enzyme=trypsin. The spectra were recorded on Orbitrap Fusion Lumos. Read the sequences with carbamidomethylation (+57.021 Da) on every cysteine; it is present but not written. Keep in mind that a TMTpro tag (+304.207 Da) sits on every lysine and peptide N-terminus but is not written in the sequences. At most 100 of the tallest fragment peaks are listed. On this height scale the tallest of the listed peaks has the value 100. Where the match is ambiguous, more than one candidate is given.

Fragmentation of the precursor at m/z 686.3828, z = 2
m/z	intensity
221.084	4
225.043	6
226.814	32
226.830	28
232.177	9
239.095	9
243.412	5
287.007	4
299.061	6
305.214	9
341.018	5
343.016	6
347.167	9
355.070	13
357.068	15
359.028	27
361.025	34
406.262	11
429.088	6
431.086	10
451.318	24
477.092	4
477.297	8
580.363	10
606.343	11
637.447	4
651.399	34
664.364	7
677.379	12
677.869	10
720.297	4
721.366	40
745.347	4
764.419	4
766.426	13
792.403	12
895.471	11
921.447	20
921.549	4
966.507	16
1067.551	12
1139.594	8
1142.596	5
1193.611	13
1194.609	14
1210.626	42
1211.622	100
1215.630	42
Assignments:
  451.318 y1 +K
  580.363 y2 +Q(+0.98)
  651.399 y3 +A
  766.426 y4 +D
  895.471 y5 +E
  966.507 y6 +A
  406.262 b1 +T
  477.297 b2 +A
  606.343 b3 +E
  721.366 b4 +D
  792.403 b5 +A
  921.447 b6 +Q(+0.98)
  677.379 precursor-18^2
  677.869 precursor-17^2
  305.214 cleaved tag
Assignment: TAEDAQ(+0.98)K
Confidence: 0.99
Modified residues: deamidation on Q6
Chemical formula: C46[13C]14H100N10[15N]4O21
Calculated mass: 1370.7539 Da
Intensity explained: 33%
Measured neutral mass: 1370.751 Da